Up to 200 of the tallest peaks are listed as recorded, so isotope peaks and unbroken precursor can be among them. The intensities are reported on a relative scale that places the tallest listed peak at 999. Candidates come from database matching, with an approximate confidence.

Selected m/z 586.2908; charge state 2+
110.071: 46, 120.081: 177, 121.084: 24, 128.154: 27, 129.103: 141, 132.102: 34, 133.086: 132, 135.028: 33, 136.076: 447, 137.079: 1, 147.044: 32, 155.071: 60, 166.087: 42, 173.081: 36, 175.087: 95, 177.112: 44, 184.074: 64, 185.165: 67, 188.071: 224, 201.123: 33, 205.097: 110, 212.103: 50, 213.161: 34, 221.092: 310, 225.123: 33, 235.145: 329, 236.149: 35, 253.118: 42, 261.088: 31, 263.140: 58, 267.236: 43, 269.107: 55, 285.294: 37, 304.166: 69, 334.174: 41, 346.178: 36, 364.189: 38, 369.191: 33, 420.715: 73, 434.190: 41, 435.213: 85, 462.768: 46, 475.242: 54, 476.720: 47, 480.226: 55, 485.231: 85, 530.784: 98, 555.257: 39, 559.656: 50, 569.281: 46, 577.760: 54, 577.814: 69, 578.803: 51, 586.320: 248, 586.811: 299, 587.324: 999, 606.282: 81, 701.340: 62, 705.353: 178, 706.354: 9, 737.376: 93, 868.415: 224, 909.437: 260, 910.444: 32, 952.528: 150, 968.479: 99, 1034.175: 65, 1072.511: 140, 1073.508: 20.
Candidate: VYTVHHMVW 0.99
Intensity explained: 30%
Bond coverage: 6 of 8
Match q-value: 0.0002
Precursor neutral mass: 1170.567 Da
Order taken from the database: V4-H6
Peak labels:
205.097 y1 +W
304.166 y2 +V
435.213 y3 +M
909.437 y7
1072.511 y8 +Y
263.140 b2 +VY
364.189 b3 +T
737.376 b6 +VHH
369.191 b6^2
868.415 b7 +M
346.178 b3-H2O
475.242 b8-H2O^2
235.145 a2
110.071 imm(H)
136.076 imm(Y)
137.079 imm(Y) 13C
236.149 a2 13C
910.444 y7 13C
1073.508 y8 13C

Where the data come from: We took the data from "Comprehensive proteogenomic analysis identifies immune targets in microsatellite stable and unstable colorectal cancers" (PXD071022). Derived from Homo sapiens. Conditions of this sample: material: primary tumor tissue (large intestine); clinical group: colorectal adenocarcinoma; extract: HLA class I peptides (W6/32 immunoprecipitation). Measurement was carried out with no protease digestion. Acquisition was done on Orbitrap Ascend.